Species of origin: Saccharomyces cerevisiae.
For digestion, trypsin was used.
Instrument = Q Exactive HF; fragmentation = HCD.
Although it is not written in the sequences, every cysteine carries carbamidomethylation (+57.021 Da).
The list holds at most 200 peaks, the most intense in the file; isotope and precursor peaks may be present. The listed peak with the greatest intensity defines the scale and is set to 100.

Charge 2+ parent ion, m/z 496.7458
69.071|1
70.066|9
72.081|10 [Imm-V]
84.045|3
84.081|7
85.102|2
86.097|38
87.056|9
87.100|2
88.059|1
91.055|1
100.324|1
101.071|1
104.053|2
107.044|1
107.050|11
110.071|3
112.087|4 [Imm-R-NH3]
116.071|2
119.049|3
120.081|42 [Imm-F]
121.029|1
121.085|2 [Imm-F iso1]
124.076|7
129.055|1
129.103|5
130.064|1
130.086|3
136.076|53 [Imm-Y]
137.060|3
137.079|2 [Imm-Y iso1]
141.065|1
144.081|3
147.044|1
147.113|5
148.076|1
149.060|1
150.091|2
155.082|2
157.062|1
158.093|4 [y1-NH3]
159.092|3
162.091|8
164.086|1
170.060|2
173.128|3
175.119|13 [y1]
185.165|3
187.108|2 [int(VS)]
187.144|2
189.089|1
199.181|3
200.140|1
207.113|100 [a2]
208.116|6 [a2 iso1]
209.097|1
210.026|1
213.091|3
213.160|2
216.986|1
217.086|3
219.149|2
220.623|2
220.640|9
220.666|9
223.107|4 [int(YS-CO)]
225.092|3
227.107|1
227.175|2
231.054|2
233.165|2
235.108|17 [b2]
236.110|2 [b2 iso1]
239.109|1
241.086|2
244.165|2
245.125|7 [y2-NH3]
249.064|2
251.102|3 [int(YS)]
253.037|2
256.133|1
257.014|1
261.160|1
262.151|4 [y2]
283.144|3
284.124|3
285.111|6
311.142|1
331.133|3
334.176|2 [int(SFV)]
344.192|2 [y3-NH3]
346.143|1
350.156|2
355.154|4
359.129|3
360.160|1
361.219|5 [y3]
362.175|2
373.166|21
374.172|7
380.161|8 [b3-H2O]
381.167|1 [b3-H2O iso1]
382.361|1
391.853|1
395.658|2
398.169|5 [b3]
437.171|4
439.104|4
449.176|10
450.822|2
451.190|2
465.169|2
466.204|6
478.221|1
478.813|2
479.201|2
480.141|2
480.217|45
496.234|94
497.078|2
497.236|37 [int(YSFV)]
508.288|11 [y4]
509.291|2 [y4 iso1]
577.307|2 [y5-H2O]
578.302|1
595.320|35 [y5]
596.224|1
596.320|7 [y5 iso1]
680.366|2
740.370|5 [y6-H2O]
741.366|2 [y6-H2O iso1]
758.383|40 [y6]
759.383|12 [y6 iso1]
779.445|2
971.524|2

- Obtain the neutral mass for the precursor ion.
  From (m/z − 1.00728) × 2 we get 991.477 Da.

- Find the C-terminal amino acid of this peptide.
  Arginine, symbol R.

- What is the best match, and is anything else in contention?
  SFYSFVSR [0.99]

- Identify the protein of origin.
  Peroxisomal membrane protein PEX25 (PEX25, Q02969), residues 237 to 244.

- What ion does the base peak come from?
  The m/z 207.113 peak is a2, meaning the first 2 residues (SF), charge 1+, minus CO.

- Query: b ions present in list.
  b2 and b3.

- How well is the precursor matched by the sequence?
  Error +0.7 ppm vs. calculated m/z 496.7454.